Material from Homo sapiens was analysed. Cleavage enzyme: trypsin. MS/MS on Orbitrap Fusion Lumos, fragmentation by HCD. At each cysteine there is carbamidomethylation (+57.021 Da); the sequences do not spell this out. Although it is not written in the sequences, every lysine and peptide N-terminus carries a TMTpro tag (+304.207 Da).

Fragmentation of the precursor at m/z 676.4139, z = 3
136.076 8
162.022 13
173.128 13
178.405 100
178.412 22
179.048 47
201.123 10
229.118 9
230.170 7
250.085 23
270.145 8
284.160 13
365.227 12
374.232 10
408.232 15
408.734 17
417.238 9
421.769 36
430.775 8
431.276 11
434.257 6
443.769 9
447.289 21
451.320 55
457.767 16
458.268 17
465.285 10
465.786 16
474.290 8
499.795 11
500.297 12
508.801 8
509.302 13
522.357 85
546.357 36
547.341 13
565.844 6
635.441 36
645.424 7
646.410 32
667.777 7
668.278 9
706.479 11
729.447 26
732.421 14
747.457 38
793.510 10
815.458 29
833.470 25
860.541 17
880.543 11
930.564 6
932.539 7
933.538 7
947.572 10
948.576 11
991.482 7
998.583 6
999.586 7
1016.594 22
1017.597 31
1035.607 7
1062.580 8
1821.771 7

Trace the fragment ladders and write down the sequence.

Since the precursor at m/z 676.4139 has charge 3+, its neutral mass is 2026.220 Da.

The y series goes from the C-terminus, and its starting value is water plus a proton (19.018):
y1 451.320: +432.302 = K(+304.21)
y2 522.357: +71.037 = A
y3 635.441: +113.084 = L/I
y4 706.479: +71.038 = A
y5 793.510: +87.031 = S
y6 880.543: +87.033 = S
From the last y ion to the whole peptide (MH+): 1146.68 = residues not identified by this step

b fragments, read from the N-terminus, starting with one proton (1.007):
b1 434.257: +433.250 = E with the terminal +304.21
b2 547.341: +113.084 = L/I
b3 646.410: +99.069 = V
b4 747.457: +101.047 = T
b5 860.541: +113.084 = L/I
b6 947.572: +87.031 = S

Joining the ladders at b 947.572 and y 880.543: 200.12 = a gap consistent with L/I + S, or T + V

Together the steps give ELVTLS[gap 200.12]SSALAK, with each open stretch written as its mass. Leu and Ile weigh the same, so both are written L.

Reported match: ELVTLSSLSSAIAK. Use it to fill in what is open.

Gap 200.12 -> SL (200.116)
Total: 2026.217 Da calculated, 2026.220 Da from the precursor.

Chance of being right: 99%
Identified fragments: y_1 = 451.320; y_2 = 522.357; y_3 = 635.441; y_4 = 706.479; y_5 = 793.510; y_6 = 880.543; b_1 = 434.257; b_2 = 547.341; b_3 = 646.410; b_4 = 747.457; b_5 = 860.541; b_6 = 947.572; b_4-H2O = 729.447; b_7-H2O = 1016.594; b_6 isotope = 948.576
Likely also present: AAVEGTVEAGATVESTAC, 3+, precursor 676.34. Ions: y_1 = 179.048; y_2 = 250.085; b_2 = 447.289; b_3 = 546.357; b_5 = 732.421; b_6 = 833.470; b_7 = 932.539